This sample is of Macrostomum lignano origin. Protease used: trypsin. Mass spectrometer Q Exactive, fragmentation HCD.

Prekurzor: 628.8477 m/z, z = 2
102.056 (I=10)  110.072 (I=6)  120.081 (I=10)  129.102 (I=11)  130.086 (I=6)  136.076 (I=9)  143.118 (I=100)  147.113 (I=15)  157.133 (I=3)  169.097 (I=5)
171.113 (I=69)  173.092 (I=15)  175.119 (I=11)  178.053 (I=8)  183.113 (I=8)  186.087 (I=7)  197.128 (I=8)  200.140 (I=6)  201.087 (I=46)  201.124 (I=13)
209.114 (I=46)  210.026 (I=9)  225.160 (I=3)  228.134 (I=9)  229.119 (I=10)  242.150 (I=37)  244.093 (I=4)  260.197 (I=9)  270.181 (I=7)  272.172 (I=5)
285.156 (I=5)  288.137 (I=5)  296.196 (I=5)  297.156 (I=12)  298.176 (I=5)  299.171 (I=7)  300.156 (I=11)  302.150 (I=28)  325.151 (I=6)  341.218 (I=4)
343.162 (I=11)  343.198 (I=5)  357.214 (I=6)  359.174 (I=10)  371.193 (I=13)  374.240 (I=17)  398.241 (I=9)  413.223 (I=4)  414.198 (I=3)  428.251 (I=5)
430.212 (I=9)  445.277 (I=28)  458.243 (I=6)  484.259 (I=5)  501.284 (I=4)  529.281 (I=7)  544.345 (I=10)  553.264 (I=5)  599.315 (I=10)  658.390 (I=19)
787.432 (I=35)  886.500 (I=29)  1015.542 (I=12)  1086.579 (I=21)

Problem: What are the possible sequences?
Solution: GIAEVENVANIK - high, 99%

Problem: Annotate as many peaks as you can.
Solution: y1 at 147.113, y2 at 260.197, y3 at 374.240, y4 at 445.277, y5 at 544.345, y6 at 658.390, y7 at 787.432, y8 at 886.500, y9 at 1015.542, y10 at 1086.579, b2 at 171.113, b3 at 242.150, b4 at 371.193, y1-18 at 129.102, y1-17 at 130.086, y3-17 at 357.214, y4-17 at 428.251, a2 at 143.118, a4 at 343.198, int(AE-28) at 173.092, int(AN) at 186.087, int(NI-28) at 200.140, int(AE) at 201.087, int(EV-28) at 201.124, int(NI) at 228.134, int(EV) at 229.119, int(EN) at 244.093, int(NVA) at 285.156, int(ANI) at 299.171, int(AEV) at 300.156, int(VEN-18) at 325.151, int(VEN) at 343.162, int(VANI) at 398.241, int(ENVA) at 414.198, Imm-E at 102.056